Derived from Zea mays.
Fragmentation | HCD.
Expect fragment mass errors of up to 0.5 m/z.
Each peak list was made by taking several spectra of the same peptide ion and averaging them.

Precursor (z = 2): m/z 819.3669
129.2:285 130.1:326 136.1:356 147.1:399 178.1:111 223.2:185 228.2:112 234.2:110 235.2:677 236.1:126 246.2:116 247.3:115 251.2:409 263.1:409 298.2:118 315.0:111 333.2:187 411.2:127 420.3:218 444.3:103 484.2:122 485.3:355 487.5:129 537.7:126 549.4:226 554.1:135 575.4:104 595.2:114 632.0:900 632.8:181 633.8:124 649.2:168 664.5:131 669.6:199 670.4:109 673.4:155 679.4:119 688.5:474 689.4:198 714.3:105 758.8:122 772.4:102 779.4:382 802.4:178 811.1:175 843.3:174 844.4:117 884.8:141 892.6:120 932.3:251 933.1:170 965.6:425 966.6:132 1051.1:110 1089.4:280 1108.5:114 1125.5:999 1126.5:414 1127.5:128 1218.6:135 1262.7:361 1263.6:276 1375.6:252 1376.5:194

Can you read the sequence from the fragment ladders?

For precursor m/z 819.3669 and charge 2+: neutral mass 1636.719 Da.

y ladder (C-terminus first), start = water + proton (19.018):
y1 147.1: +128.1 = K/Q
y2 246.2: +99.1 = V
y3 333.2: +87.0 = S
y4 420.3: +87.1 = S
y5 549.4: +129.1 = E
y6 664.5: +115.1 = D
y7 779.4: +114.9 = D
y8 965.6: +186.2 = W
y? 1125.5: +159.9 = tentatively C + G, order unknown
y? 1262.7: +137.2 = H
y? 1375.6: +112.9 = L/I
From the end of the y ladder to the whole peptide (MH+): 262.1 = tentatively D + F, or D + M(+15.99), or M + M, or V + Y, order unknown

Series: b; read from: N-terminus; start: a proton (1.007):
b2 263.1: +262.1 = tentatively D + F, or D + M(+15.99), or M + M, or V + Y, order unknown
b? 673.4: +410.3 = an open gap
b? 1089.4: +416.0 = an open gap
b? 1218.6: +129.2 = E

Result: <gap 262.1>LH<gap 159.9>WDDESSV(K/Q), incomplete where a mass is shown. Any L could be I.

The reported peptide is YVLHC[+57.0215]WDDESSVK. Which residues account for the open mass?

The gap of 262.1 is YV, calculated 262.132.
The gap of 159.9 is C[+57.0215], calculated 160.031.
Whole peptide: calculated 1636.719 Da, measured 1636.719.

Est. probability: 99%
Ion assignments:
ion	m/z
y1	147.1
y2	246.2
y3	333.2
y4	420.3
y5	549.4
y6	664.5
y7	779.4
y8	965.6
y9	1125.5
y10	1262.7
y10^2	632.0
y11	1375.6
y11^2	688.5
b2	263.1
b5	673.4
b8	1089.4
b9	1218.6
y1-H2O	129.2
y2-H2O	228.2
y9-NH3	1108.5
a2	235.2
a4	485.3
y8 13C	966.6
y9 13C	1126.5
y10 13C	1263.6
y11 13C	1376.5